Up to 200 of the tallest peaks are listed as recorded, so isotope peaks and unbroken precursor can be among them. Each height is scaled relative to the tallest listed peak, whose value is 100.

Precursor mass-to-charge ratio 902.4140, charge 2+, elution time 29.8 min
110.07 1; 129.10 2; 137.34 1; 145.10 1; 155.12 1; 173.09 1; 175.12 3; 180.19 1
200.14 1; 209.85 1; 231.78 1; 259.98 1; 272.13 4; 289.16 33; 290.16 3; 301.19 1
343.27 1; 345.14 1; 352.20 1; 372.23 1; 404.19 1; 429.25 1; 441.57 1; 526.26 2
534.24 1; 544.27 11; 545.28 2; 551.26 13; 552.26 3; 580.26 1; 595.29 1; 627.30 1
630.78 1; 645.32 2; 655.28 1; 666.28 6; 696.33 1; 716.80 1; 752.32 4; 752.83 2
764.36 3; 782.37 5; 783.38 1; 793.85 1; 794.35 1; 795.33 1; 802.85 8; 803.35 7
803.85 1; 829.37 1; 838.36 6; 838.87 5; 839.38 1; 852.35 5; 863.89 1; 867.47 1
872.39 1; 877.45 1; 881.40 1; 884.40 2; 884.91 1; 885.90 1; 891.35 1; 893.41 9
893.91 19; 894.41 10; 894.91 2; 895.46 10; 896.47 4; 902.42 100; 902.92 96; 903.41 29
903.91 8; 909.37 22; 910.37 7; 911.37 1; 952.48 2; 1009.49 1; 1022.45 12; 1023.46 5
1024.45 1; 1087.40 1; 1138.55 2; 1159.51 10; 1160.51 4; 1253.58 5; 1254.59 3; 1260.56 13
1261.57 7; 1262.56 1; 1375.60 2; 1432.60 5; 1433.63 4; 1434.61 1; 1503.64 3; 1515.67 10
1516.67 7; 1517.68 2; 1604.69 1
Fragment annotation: 175.12 = y1 +R; 289.16 = y2 +N; 404.19 = y3 +D; 551.26 = y4 +F; 666.28 = y5 +D; 795.33 = y6 +E; 852.35 = y7 +G; 909.37 = y8 +G; 1022.45 = y9 +L; 1159.51 = y10 +H; 580.26 = y10^2+; 1260.56 = y11 +T; 630.78 = y11^2+; 1375.60 = y12 +D; 1432.60 = y13 +G; 716.80 = y13^2+; 1503.64 = y14 +A; 752.32 = y14^2+; 1604.69 = y15 +T; 802.85 = y15^2+; 838.36 = y16^2+ +A; 200.14 = b2 +KA; 301.19 = b3 +T; 372.23 = b4 +A; 429.25 = b5 +G; 544.27 = b6 +D; 645.32 = b7 +T; 782.37 = b8 +H; 895.46 = b9 +L; 952.48 = b10 +G; 1138.55 = b12 +GE; 1253.58 = b13 +D; 627.30 = b13^2+; 1515.67 = b15 +FD; 272.13 = y2-NH3; 534.24 = y4-NH3; 891.35 = y8-H2O; 793.85 = y15-H2O^2+; 829.37 = y16-H2O^2+; 526.26 = b6-H2O; 764.36 = b8-H2O; 877.45 = b9-H2O; 867.47 = a9; 893.41 = p-H2O^2+; 893.91 = p-NH3^2+; 902.42 = p^2+; 145.10 = internal AT-CO; 173.09 = internal AT; 345.14 = internal TAGD; 352.20 = internal THL; 110.07 = H immonium; 290.16 = y2 M+1; 545.28 = b6 M+1; 552.26 = y4 M+1; 752.83 = y14^2+ M+1; 783.38 = b8 M+1; 794.35 = y15-H2O^2+ M+1; 803.35 = y15^2+ M+1; 803.85 = y15^2+ M+2; 838.87 = y16^2+ M+1; 839.38 = y16^2+ M+2; 894.41 = p-NH3^2+ M+1; 894.91 = p-NH3^2+ M+2; 896.47 = b9 M+1; 902.92 = p^2+ M+1; 903.41 = p^2+ M+2; 903.91 = p^2+ M+3; 910.37 = y8 M+1; 911.37 = y8 M+2; 1023.46 = y9 M+1; 1024.45 = y9 M+2; 1160.51 = y10 M+1; 1254.59 = b13 M+1; 1261.57 = y11 M+1; 1516.67 = b15 M+1; 1517.68 = b15 M+2
Peptide matches:
  KATAGDTHLGGEDFDNR - almost certain
Calculated mass: 1802.8184 Da
Cleavages seen: 16 of 16
Measured neutral mass: 1802.813 Da
Order not fixed by the main ion series: none

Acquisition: The specimen is from Homo sapiens. Method used for fragmentation: HCD.